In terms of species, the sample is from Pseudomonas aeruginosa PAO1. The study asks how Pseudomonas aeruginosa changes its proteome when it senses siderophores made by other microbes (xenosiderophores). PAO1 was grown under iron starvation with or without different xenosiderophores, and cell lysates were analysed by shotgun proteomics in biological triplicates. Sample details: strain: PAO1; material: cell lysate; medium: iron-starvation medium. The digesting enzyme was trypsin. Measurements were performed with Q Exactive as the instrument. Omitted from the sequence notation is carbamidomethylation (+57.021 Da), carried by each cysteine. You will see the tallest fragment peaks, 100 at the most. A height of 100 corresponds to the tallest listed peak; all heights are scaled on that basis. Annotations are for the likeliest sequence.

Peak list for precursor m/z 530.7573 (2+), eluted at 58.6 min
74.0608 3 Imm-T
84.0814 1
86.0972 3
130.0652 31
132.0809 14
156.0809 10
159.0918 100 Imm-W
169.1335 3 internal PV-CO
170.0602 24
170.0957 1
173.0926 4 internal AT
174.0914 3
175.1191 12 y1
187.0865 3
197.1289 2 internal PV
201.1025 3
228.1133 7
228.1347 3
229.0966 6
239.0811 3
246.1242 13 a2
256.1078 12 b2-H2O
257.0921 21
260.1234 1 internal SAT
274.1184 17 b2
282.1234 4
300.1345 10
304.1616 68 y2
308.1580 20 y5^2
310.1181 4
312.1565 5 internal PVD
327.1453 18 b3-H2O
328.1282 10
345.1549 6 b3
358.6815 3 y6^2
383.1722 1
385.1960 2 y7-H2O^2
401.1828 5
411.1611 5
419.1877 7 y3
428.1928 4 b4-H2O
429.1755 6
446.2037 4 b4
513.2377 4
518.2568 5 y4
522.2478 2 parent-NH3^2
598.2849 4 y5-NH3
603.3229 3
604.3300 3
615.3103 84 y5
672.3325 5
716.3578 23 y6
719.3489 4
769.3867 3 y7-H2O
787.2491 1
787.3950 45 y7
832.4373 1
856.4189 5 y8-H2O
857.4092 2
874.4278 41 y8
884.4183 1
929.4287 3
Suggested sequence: WSATPVDER
Probability correct: 0.99
Formula: C46H69N13O16
Calculated mass: 1059.4985 Da
Precursor mass error: +1.4 ppm
Intensity explained: 71%
Bond coverage: 8 of 8
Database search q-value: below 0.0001
From protein: Bifunctional protein PutA (putA, Q9I5F6)
Measured neutral mass: 1059.500 Da